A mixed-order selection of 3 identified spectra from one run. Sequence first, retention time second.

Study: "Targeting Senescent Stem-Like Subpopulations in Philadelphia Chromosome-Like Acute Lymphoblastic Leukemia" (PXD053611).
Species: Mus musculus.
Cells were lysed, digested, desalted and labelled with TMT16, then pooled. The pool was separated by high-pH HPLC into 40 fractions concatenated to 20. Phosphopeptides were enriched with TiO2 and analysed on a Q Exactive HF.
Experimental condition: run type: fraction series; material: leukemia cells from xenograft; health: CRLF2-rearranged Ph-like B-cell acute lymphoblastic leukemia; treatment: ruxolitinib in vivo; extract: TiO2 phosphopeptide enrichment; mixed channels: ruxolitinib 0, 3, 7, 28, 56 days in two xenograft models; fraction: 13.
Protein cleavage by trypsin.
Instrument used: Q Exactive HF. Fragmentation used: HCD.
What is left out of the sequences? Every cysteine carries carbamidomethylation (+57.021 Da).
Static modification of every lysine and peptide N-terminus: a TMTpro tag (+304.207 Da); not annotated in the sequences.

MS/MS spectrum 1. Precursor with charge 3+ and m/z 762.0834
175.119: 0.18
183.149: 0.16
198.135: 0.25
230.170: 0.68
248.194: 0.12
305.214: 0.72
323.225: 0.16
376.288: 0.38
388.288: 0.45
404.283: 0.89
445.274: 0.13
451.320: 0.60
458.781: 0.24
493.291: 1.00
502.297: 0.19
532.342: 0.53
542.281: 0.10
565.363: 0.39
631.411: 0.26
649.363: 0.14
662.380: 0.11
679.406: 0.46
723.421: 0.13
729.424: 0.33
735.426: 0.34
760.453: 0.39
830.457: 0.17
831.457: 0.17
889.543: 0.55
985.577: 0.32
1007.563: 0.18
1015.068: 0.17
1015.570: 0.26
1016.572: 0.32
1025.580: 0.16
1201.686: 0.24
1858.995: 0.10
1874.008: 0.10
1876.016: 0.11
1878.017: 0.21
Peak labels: y1 451.320, y2 565.363, y3 679.406, y5 889.543, y5++ 445.274, y9 1201.686, b1 404.283, b2 532.342, b3 631.411, b4 760.453, b5++ 458.781, b6++ 542.281, y3-NH3 662.380, b6-H3PO4 985.577, b6-H3PO4++ 493.291, b10-H3PO4++ 649.363, a1 376.288, prec-H3PO4+++ 729.424, cleaved tag 305.214
Candidate peptides:
1. VQVERS(ph)PGGTPLNNK - 99%
Retention time: 50.5 min

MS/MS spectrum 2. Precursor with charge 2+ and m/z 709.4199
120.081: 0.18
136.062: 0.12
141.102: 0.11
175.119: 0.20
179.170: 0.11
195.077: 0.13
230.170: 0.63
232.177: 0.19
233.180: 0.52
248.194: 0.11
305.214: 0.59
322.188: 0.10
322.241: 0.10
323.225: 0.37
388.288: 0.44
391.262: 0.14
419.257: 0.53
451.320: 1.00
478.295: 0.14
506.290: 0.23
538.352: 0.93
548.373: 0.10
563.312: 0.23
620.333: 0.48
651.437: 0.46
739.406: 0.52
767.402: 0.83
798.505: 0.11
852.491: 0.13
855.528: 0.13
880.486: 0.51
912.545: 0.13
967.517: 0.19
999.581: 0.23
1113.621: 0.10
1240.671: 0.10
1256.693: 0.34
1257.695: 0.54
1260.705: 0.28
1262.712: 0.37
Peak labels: y1 451.320, y2 538.352, y3 651.437, y4 798.505, y5 855.528, y6 912.545, y7 999.581, b1 419.257, b2 506.290, b3 563.312, b4 620.333, b5 767.402, b6 880.486, b7 967.517, a1 391.262, a2 478.295, a5 739.406, a6 852.491, Imm-F 120.081, cleaved tag 305.214
Candidate peptides:
1. NSGGFLSK - 99%
Retention time: 55.3 min

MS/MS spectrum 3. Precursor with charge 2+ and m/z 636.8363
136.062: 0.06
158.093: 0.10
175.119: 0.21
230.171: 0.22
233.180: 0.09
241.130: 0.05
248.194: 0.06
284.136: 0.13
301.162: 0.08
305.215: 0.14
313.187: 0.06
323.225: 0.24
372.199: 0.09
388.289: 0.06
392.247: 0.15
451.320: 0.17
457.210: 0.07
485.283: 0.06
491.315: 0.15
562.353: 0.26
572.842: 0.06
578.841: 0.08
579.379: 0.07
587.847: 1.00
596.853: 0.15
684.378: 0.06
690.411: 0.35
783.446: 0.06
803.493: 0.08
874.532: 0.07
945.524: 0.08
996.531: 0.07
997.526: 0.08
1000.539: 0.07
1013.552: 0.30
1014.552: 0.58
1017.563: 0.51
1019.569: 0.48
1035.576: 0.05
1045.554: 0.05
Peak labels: y1 175.119, b1 392.247, b2 491.315, b3 562.353, b4 690.411, b5 803.493, b6 874.532, y1-NH3 158.093, y3-H3PO4 301.162, y4-H3PO4 372.199, y5-H3PO4 485.283, y7-H3PO4 684.378, y8-H3PO4 783.446, prec-H3PO4++ 587.847, int(AQL) 313.187, cleaved tag 305.215
Candidate peptides:
1. SVAQLAGS(ph)R - 99%
Retention time: 36.9 min